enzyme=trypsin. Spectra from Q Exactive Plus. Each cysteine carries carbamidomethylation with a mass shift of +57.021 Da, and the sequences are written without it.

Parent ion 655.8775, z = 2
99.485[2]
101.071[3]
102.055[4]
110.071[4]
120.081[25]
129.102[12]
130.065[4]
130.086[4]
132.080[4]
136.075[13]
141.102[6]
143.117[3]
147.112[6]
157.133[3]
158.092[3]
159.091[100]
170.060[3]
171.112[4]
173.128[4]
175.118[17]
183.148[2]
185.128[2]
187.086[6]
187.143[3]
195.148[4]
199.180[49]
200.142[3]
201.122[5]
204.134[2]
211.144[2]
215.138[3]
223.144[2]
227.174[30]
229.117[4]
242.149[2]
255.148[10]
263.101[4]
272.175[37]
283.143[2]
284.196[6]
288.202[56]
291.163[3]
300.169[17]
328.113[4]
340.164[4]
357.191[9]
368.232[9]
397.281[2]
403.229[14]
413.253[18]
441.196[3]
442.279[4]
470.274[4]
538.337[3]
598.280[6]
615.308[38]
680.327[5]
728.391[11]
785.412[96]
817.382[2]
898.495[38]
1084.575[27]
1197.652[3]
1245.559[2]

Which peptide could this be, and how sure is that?
ILWIGLPDDLR (99%)

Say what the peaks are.
IG-CO internal	143.117
y1-NH3	158.092
immonium W	159.091
IG internal	171.112
y1	175.118
LP-CO internal	183.148
a2	199.180
DL-CO internal	201.122
LP internal	211.144
b2	227.174
DL internal	229.117
LW-CO internal	272.175
IGL internal	284.196
y2	288.202
LW internal	300.169
PDD internal	328.113
WIG internal	357.191
y3	403.229
b3	413.253
LPDD internal	441.196
LWIG internal	470.274
y5-NH3	598.280
y5	615.308
y6	728.391
y7	785.412
y8	898.495
y9	1084.575
y10	1197.652

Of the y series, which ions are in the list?
y1, y2, y3, y5, y6, y7, y8, y9 and y10.

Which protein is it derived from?
Uncharacterized protein (PTTT1_LOCUS39256, A0A8J9X6T8), residues 29 to 39.

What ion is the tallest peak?
That peak, m/z 159.091, is immonium W: the immonium ion of tryptophan.

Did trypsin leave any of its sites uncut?
None.